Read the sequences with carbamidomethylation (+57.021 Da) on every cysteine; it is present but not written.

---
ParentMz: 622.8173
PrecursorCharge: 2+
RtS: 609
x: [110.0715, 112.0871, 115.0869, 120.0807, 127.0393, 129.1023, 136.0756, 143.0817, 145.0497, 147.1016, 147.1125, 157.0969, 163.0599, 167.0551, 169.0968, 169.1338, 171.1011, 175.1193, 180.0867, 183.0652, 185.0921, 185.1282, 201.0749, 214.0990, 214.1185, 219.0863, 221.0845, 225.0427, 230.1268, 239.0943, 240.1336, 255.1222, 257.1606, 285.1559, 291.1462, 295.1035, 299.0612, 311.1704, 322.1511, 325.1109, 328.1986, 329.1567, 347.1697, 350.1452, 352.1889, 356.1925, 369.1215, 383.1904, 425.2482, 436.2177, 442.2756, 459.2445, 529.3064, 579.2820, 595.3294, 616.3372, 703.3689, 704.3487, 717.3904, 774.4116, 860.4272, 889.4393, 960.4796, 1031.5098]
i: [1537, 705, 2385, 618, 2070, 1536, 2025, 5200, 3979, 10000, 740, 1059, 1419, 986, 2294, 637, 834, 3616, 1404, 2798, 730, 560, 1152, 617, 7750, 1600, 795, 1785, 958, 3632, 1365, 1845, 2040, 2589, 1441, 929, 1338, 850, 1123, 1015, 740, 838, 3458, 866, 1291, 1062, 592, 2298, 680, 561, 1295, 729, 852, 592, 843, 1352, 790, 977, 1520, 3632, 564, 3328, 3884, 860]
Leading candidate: AAAAAAAADITDGR, high, 90%
Modifications: none
Elemental formula: C50H85N17O20
Monoisotopic mass: 1243.6157 Da
Mass error: +3.5 ppm
Explained intensity: 34%
Bond coverage: 6 of 13
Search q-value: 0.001
Protein's organism: Chlamydomonas reinhardtii
Neutral mass: 1243.620 Da
What each peak is:
* 112.0871 = imm R-NH3
* 115.0869 = a2
* 143.0817 = b2
* 175.1193 = y1
* 214.1185 = b3
* 257.1606 = a4
* 285.1559 = b4
* 328.1986 = a5
* 329.1567 = y3-H2O
* 347.1697 = y3
* 356.1925 = b5
* 436.2177 = y9-H2O++
* 889.4393 = y9
* 960.4796 = y10
* 1031.5098 = y11

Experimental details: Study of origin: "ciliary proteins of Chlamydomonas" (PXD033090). Species of origin: Chlamydomonas reinhardtii. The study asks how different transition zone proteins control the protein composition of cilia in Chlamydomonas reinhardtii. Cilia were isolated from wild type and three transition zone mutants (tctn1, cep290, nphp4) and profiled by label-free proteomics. Sample details: strain: 21gr (CC-1690, mt+); genotype: wild type; material: cilia. The protease here was trypsin. The spectra come from Q Exactive HF, and fragmentation was by HCD.